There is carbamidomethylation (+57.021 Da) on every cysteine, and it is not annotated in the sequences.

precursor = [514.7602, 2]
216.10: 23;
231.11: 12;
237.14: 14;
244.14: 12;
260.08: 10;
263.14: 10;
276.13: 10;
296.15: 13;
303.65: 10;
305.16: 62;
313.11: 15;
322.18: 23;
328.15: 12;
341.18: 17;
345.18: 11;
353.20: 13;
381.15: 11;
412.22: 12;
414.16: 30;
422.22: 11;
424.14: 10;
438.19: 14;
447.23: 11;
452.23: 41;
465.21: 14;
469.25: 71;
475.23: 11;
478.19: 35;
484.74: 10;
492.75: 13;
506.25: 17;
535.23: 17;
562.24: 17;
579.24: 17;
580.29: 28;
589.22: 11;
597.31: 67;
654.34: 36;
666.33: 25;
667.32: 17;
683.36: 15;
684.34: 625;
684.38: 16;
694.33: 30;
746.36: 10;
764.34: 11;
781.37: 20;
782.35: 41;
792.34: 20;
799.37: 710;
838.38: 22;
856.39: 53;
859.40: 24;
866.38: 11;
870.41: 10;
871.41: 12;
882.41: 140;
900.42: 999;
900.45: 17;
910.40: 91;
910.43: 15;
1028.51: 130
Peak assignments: y2 +FR 322.18 | y3 +F 469.25 | y4 +Q 597.31 | y5 +S 684.34 | y6 +D 799.37 | y7 +T 900.42 | b3 +KTD 345.18 | y2-NH3 305.16 | y3-NH3 452.23 | y4-NH3 580.29 | y5-H2O 666.33 | y5-NH3 667.32 | y6-H2O 781.37 | y6-NH3 782.35 | y7-H2O 882.41 | b3-NH3 328.15 | p-NH3^2+ 506.25 | p 1028.51 | internal SQ 216.10 | internal DSQF 478.19
Peptide: KTDSQFFR (confidence 0.99)
PTMs: none
Calculated mass: 1027.5087 Da
Intensity explained: 81%
Residues the ladder does not order: F7-R8

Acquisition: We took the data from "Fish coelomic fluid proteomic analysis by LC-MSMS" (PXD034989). Proteins were proteolysed with trypsin. MS used: timsTOF Pro.